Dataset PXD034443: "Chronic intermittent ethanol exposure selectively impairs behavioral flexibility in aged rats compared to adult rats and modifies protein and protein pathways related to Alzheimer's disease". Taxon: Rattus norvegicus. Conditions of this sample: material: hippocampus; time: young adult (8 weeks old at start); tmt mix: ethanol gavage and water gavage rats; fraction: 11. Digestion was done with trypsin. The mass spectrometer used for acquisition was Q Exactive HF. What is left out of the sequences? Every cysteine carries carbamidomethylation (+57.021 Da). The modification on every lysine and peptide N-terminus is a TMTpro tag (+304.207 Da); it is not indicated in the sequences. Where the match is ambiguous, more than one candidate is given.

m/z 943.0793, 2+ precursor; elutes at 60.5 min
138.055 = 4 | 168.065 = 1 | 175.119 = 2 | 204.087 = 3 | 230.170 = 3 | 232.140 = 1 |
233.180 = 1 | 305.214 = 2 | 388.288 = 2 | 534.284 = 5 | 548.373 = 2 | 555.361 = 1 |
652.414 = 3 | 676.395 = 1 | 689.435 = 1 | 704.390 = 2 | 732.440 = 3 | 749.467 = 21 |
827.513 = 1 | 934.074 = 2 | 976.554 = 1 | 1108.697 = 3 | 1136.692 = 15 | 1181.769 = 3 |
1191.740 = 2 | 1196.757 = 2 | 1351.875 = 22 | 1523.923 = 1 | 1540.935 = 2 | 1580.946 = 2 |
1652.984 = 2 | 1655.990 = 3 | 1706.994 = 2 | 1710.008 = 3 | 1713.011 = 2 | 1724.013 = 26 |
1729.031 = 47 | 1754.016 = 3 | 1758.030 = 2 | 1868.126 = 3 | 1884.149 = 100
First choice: GGDGLKPPPIIGR, high, 99%
Monoisotopic mass: 1884.1442 Da | Cleavages seen: 9 of 12 | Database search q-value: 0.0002 | Order not shown by the fragments: G2-D3, G4-L5, P9-I10
Marked peaks:
138.055 = 4 [n/a] | 168.065 = 1 [n/a] | 175.119 = 2 [y(1)] | 204.087 = 3 [n/a] | 230.170 = 3 [n/a] | 232.140 = 1 [y(2)] |
233.180 = 1 [n/a] | 305.214 = 2 [intact tag] | 388.288 = 2 [n/a] | 534.284 = 5 [b(3)] | 548.373 = 2 [n/a] | 555.361 = 1 [y(5)] |
652.414 = 3 [y(6)] | 676.395 = 1 [a(5)] | 689.435 = 1 [n/a] | 704.390 = 2 [b(5)] | 732.440 = 3 [y(7)-17] | 749.467 = 21 [y(7)] |
827.513 = 1 [b(11)(2+)] | 934.074 = 2 [prec-18(2+)] | 976.554 = 1 [n/a] | 1108.697 = 3 [a(6)] | 1136.692 = 15 [b(6)] | 1181.769 = 3 [y(8)] |
1191.740 = 2 [n/a] | 1196.757 = 2 [n/a] | 1351.875 = 22 [y(10)] | 1523.923 = 1 [y(12)] | 1540.935 = 2 [b(10)] | 1580.946 = 2 [n/a] |
1652.984 = 2 [n/a] | 1655.990 = 3 [n/a] | 1706.994 = 2 [n/a] | 1710.008 = 3 [n/a] | 1713.011 = 2 [n/a] | 1724.013 = 26 [n/a] |
1729.031 = 47 [n/a] | 1754.016 = 3 [n/a] | 1758.030 = 2 [n/a] | 1868.126 = 3 [n/a] | 1884.149 = 100 [n/a]